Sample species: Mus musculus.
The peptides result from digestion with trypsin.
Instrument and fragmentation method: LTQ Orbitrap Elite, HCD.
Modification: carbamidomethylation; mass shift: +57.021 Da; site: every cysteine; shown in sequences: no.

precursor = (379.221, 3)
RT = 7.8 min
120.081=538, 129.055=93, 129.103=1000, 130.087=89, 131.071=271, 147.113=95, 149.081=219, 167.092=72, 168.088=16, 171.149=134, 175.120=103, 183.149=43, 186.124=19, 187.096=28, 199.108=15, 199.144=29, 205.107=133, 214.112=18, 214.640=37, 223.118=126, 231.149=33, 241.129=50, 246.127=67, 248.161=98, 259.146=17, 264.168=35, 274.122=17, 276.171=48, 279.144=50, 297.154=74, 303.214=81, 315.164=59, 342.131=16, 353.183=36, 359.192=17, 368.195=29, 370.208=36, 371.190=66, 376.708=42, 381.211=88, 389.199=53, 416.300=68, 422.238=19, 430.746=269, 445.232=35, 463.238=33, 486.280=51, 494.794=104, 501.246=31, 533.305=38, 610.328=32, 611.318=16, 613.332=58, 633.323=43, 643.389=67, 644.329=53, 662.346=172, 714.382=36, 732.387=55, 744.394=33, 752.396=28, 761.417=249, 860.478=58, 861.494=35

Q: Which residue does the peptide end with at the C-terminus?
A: Lysine [K].

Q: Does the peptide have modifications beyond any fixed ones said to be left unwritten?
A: None.

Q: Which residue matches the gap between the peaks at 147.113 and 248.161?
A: For a gap of 101.048, the match is threonine (T), with residue mass 101.048.

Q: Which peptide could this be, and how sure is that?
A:
  FKVVERETK - 99%

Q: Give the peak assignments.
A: 147.113 (y1); 248.161 (y2); 533.305 (y4); 662.346 (y5); 761.417 (y6); 381.211 (y6++); 860.478 (y7); 430.746 (y7++); 494.794 (y8++); 276.171 (b2); 129.103 (y1-H2O); 130.087 (y1-NH3); 359.192 (y3-H2O); 744.394 (y6-NH3); 486.280 (y8-NH3++); 259.146 (b2-NH3); 120.081 (Imm-F)

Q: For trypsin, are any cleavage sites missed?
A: Yes; the enzyme missed 2, after K2 and R6.

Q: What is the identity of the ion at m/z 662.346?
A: m/z 662.346 is y5: the last 5 residues (ERETK), charge 1+.